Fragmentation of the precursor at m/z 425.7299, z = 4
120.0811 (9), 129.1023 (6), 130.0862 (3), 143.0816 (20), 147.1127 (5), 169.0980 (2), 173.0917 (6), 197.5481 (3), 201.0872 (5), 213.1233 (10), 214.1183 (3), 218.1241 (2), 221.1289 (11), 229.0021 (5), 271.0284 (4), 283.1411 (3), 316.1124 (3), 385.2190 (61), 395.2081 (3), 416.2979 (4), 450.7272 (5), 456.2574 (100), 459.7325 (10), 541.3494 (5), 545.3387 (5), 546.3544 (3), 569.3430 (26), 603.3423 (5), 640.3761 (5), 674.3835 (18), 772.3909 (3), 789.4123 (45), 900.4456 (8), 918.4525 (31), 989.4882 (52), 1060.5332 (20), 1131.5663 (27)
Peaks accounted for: 129.1023 is y(1)-H2O+, 130.0862 is y(1)-NH3+, 143.0816 is internal AA, 147.1127 is y(1)+, 173.0917 is internal AE-CO, 201.0872 is internal AE, 214.1183 is internal AAA, 316.1124 is internal AED, 385.2190 is b(3)+, 395.2081 is y(6)++, 416.2979 is y(3)+, 450.7272 is y(7)-H2O++, 456.2574 is b(4)+, 459.7325 is y(7)++, 541.3494 is a(5)+, 545.3387 is y(4)+, 569.3430 is b(5)+, 640.3761 is b(6)+, 674.3835 is y(5)+, 772.3909 is y(14)++, 789.4123 is y(6)+, 900.4456 is y(7)-H2O+, 918.4525 is y(7)+, 989.4882 is y(8)+, 1060.5332 is y(9)+, 1131.5663 is y(10)+
Top hit: RLDAIAAAEDEERLK (0.99)
PTMs: none
Formula: C71H122N22O26
Monoisotopic mass: 1698.8901 Da
Matched intensity: 90%
Backbone bonds with an ion: 12 of 14
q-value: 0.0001
Observed mass: 1698.890 Da
Order not fixed by the main ion series: L2-D3, R13-L14

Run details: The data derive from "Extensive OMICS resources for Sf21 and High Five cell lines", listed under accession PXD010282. Species listed for the study: Spodoptera frugiperda and Trichoplusia ni. Cell pellets lysed by sonication in RapiGest, reduced/alkylated, TCA precipitated, LysC/trypsin digested, HLB desalted, offline high-pH RP fractionation into 10 pooled fractions; nanoLC-MS/MS DDA HCD on Orbitrap Fusion Lumos. Sample conditions: strain: High Five; material: cells; extract: tryptic peptides, high pH reversed-phase prefractionated; method: MaxQuant Andromeda peak list, HCD FTMS. Digestion of the proteins employed trypsin. Peaks come from MaxQuant's processed lists, in which most multiply charged fragments are given as 1+.